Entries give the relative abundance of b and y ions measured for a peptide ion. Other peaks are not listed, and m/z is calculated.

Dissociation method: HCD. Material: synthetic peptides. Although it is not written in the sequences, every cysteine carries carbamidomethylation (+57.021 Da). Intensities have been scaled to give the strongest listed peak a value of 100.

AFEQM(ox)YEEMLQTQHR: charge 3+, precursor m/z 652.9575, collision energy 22
* 175.119,1 <y1>
* 219.113,21 <b2>
* 312.178,1 <y2>
* 348.155,7 <b3>
* 391.717,1 <y6^2>
* 457.237,2 <y7^2>
* 476.214,1 <b4>
* 521.759,1 <y8^2>
* 541.284,4 <y4>
* 586.280,5 <y9^2>
* 667.812,14 <y10^2>
* 669.343,4 <y5>
* 741.329,25 <y11^2>
* 805.359,39 <y12^2>
* 869.880,100 <y13^2>
* 943.414,5 <y14^2>

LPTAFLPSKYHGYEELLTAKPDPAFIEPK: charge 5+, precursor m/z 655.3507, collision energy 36
* 147.113,15 <y1>
* 211.144,13 <b2>
* 244.166,100 <y2>
* 312.192,6 <b3>
* 373.208,9 <y3>
* 383.229,10 <b4>
* 438.240,1 <b12^3>
* 486.292,13 <y4>
* 507.269,3 <y9^2>
* 530.297,29 <b5>
* 535.608,1 <b14^3>
* 571.316,9 <y10^2>
* 578.623,2 <b15^3>
* 606.835,2 <y11^2>
* 628.345,2 <b11^2>
* 633.361,20 <y5>
* 643.381,6 <b6>
* 657.359,9 <y12^2>
* 704.398,5 <y6>
* 713.901,5 <y13^2>
* 801.451,50 <y7>
* 802.909,5 <b14^2>
* 867.430,14 <b15^2>
* 877.455,2 <y23^3>
* 899.485,3 <y16^2>
* 916.477,7 <y8>
* 923.972,2 <b16^2>
* 980.514,1 <b17^2>
* 981.017,1 <y17^2>
* 1010.527,1 <b27^3>
* 1013.530,44 <y9>
* 1066.557,1 <b19^2>
* 1078.057,1 <y19^2>
* 1141.625,4 <y10>
* 1212.662,3 <y11>
* 1313.710,2 <y12>
* 1315.679,1 <y23^2>
* 1426.794,1 <y13>

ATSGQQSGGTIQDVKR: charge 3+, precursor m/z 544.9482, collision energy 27
* 173.092,23 <b2>
* 175.119,3 <y1>
* 259.158,1 <y4^2>
* 260.124,1 <b3>
* 317.146,1 <b4>
* 323.188,2 <y5^2>
* 379.730,2 <y6^2>
* 402.282,3 <y3>
* 445.204,3 <b5>
* 487.275,8 <y9^2>
* 517.309,3 <y4>
* 530.791,26 <y10^2>
* 573.263,2 <b6>
* 594.820,28 <y11^2>
* 645.368,9 <y5>
* 658.849,6 <y12^2>
* 687.360,32 <y13^2>
* 730.876,100 <y14^2>
* 781.400,6 <y15^2>
* 973.543,4 <y9>
* 1060.575,3 <y10>
* 1188.633,1 <y11>

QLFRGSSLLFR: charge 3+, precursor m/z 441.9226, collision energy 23
* 175.119,5 <y1>
* 218.139,9 <y3^2>
* 242.150,5 <b2>
* 273.163,2 <b4^2>
* 274.681,10 <y4^2>
* 318.197,3 <y5^2>
* 322.187,41 <y2>
* 345.190,3 <b6^2>
* 388.706,1 <b7^2>
* 435.271,100 <y3>
* 468.275,10 <y8^2>
* 541.809,73 <y9^2>
* 545.319,1 <b4>
* 548.355,25 <y4>
* 598.351,22 <y10^2>
* 602.341,1 <b5>
* 635.388,20 <y5>
* 689.373,1 <b6>
* 722.420,1 <y6>
* 776.405,3 <b7>
* 779.441,3 <y7>
* 889.489,2 <b8>

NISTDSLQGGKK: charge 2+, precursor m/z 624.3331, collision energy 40
* 147.113,46 <y1>
* 228.134,51 <b2>
* 389.251,54 <y4>
* 510.770,13 <y10^2>
* 517.309,20 <y5>
* 630.393,11 <y6>
* 717.425,34 <y7>
* 832.452,37 <y8>
* 933.500,37 <y9>
* 1020.532,100 <y10>

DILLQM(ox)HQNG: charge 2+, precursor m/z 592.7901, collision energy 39
* 190.082,3 <y2>
* 229.118,100 <b2>
* 318.141,9 <y3>
* 342.202,28 <b3>
* 455.200,40 <y4>
* 498.253,4 <b8^2>
* 602.235,10 <y5>
* 843.378,10 <y7>
* 867.439,2 <b7>
* 956.462,5 <y8>